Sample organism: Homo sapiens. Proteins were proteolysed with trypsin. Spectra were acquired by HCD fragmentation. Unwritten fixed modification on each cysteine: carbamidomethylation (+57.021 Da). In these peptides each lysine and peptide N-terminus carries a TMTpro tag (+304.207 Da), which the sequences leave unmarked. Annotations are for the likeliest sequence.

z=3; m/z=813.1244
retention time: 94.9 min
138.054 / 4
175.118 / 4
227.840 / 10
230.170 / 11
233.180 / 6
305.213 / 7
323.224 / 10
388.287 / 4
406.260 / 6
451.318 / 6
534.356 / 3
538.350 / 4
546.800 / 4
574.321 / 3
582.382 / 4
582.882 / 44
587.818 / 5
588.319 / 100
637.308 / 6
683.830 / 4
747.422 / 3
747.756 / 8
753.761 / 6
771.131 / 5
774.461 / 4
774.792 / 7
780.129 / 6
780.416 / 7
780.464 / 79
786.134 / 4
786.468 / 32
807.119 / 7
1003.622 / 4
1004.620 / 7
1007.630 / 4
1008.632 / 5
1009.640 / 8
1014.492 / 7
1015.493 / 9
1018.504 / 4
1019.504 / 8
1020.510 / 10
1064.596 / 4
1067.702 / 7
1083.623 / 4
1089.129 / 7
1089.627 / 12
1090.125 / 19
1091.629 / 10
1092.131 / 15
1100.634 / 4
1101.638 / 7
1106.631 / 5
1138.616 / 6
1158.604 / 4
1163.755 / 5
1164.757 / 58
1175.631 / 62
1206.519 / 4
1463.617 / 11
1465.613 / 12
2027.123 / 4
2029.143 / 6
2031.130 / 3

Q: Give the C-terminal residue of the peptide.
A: It is lysine (K).

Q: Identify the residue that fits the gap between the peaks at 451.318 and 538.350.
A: The distance between the peaks is 87.032, which fits the residue mass of serine (S), 87.032.

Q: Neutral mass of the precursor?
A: 2436.351 Da [(m/z − 1.00728) × 3].

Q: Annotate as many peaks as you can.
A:
ion	m/z
y1 +K	451.318
y2 +S	538.350
y4 +PK	1067.702
y4^2	534.356
y5 +P	1164.757
y5^2	582.882
b1 +T	406.260
b7^2	546.800
b8^2 +T[Phospho]	637.308
b8-H3PO4	1175.631
b8-H3PO4^2	588.319
prec-H3PO4^3	780.464
prec-H2O^3	807.119
whole tag	305.213

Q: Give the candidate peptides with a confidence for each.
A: TVNSTRET[Phospho]PPKSK, almost certain

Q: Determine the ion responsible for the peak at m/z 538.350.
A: The peak at m/z 538.350 is assigned to y2, which represents the last 2 residues (SK), charge 1+.

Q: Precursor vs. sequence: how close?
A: That is an error of -1.9 ppm, since the calculated m/z is 813.1259.

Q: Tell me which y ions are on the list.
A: y1, y2, y4 and y5.

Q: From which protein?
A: Heterochromatin protein 1-binding protein 3 (HP1BP3, Q5SSJ5), residues 44 to 56.